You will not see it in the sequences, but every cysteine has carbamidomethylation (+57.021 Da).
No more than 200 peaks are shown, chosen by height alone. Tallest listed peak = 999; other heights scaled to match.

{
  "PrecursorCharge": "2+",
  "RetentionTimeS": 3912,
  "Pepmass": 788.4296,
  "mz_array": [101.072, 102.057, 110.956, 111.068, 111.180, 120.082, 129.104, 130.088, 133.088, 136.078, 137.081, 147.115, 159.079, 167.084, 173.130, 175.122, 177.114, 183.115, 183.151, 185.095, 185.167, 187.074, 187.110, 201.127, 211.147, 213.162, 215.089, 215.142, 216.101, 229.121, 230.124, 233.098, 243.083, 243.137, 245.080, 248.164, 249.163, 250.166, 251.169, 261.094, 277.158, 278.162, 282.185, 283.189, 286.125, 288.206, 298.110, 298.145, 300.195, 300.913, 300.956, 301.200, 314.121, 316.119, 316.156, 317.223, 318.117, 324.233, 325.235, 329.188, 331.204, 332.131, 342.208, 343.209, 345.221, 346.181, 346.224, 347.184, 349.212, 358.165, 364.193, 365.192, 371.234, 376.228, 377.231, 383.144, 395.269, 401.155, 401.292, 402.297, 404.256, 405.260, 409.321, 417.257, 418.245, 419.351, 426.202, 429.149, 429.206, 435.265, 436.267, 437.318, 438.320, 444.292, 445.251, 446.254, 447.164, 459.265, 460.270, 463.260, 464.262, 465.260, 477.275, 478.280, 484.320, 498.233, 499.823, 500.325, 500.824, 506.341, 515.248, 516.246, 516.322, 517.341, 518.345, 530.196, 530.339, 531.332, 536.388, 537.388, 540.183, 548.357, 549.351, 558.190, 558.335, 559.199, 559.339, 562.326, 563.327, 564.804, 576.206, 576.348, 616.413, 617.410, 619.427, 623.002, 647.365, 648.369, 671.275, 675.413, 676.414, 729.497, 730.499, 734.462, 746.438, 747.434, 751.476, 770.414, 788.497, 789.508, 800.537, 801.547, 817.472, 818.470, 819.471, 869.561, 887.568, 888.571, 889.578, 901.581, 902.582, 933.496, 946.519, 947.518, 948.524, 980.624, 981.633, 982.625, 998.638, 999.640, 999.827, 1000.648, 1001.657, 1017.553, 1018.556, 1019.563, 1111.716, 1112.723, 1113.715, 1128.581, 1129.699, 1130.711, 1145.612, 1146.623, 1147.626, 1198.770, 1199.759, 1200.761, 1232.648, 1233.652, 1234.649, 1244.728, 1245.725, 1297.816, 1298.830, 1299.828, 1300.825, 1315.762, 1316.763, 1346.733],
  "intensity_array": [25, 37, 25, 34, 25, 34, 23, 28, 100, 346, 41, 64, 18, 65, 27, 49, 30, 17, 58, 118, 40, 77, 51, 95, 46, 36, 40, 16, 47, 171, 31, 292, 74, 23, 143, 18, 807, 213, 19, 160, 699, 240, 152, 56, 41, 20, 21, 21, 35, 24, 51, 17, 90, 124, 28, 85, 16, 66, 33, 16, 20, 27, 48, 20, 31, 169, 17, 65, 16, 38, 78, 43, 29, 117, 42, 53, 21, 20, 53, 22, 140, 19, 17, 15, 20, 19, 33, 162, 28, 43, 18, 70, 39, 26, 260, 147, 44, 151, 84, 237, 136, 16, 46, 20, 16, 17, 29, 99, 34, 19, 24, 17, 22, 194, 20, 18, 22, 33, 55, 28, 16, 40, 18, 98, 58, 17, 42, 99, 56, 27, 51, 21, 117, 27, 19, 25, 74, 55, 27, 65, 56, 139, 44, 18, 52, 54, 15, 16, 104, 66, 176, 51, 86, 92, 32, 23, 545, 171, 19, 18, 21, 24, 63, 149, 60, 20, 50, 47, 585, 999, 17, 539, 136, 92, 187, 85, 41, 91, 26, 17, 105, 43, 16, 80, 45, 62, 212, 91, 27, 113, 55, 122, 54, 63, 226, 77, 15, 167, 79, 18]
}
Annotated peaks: 887.568 y9, 233.098 a2, 517.341 y5, 800.537 y8, 888.571 y9 isotope, 1315.762 y13, 429.149 b4-H2O, 261.094 b2, 404.256 y4, 729.497 y7, 316.119 int(ADE), 1244.728 y12, 616.413 y6, 1129.699 y11, 558.190 b5-H2O, 314.121 b3-H2O, 317.223 y3, 1316.763 y13 isotope, 243.083 b2-H2O, 147.115 y1, 1245.725 y12 isotope, 801.547 y8 isotope, 576.206 b5, 730.499 y7 isotope, 447.164 b4, 1130.711 y11 isotope, 358.165 int(DEL), 102.057 a1, 300.195 y3-NH3, 371.234 int(SALV), 130.088 y1-NH3, 429.206 int(ADEL), 332.131 b3, 671.275 b6-H2O, 444.292 y9^2+, 869.561 y9-H2O, 129.104 y1-H2O, 298.110 int(ADE-H2O), 518.345 y5 isotope, 889.578 y9 2nd isotope, 405.260 y4 isotope, 301.200 y3-NH3 isotope, 559.199 b5-H2O isotope, 318.117 int(MAD)
Best match: EMADELSALVLSGLK 99%
Mods: none
Molecular formula: C68H118N16O24S
Monoisotopic mass: 1574.8226 Da
Matched intensity: 23%
Bonds covered: 12 of 14
Measured neutral mass: 1574.845 Da
Stretches of unproven order: E1-M2, G13-L14
Probably co-isolated: IDLSQAEAVMDLIR (2+, m/z 787.43): 175.122 y1, 229.121 b2, 288.206 y2, 342.208 b3, 401.292 y3, 516.322 y4, 647.365 y5, 746.438 y6, 817.472 y7, 946.519 y8, 1017.553 y9, 1145.612 y10, 1232.648 y11

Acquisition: Experimental condition: material: bacterial cells; medium: meat simulation medium; time: exponential growth phase. Peptides were generated by digestion with trypsin. The spectra come from Q Exactive HF-X, and fragmentation was by HCD.